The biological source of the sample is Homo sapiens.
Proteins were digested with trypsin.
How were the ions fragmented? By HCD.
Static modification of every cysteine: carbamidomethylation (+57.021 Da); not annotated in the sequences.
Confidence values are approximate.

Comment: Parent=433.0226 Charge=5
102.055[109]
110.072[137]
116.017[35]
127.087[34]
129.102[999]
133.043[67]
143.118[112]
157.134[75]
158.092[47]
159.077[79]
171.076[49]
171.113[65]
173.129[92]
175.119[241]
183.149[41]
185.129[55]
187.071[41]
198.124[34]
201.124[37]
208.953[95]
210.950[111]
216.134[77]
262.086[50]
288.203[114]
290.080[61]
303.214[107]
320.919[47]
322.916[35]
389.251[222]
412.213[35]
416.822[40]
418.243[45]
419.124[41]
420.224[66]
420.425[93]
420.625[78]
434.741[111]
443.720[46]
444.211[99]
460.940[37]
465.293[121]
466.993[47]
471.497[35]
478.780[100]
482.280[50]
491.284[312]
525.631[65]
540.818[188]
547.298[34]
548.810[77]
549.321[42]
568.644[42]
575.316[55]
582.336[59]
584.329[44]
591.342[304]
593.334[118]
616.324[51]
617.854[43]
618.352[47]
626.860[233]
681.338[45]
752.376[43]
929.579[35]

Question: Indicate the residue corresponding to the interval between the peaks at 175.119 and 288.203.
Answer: The peaks are 113.084 apart, matching leucine or isoleucine (L/I) with residue mass 113.084.

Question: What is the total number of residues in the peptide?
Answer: Its length is 18 residues.

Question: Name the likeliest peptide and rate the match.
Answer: SKCEEM[+15.9949]KATVIRHGETLR
Conf.: high, 98%

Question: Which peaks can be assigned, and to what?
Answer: y1 at 175.119; y2 at 288.203; y3 at 389.251; y5 at 575.316; y7 2+ at 434.741; y8 2+ at 491.284; y9 2+ at 540.818; y10 2+ at 591.342; y11 2+ at 626.860; y11 3+ at 418.243; y12 3+ at 460.940; b2 at 216.134; y1-NH3 at 158.092; y8-H2O 2+ at 482.280; y10-H2O 2+ at 582.336; y11-H2O 2+ at 617.854; y11-NH3 2+ at 618.352; b2-H2O at 198.124; prec-CH4SO 5+ at 420.224; internal-CEE at 419.124; imm. E at 102.055; imm. H at 110.072; imm. C(cam) at 133.043; prec-CH4SO 5+ iso1 at 420.425; prec-CH4SO 5+ iso2 at 420.625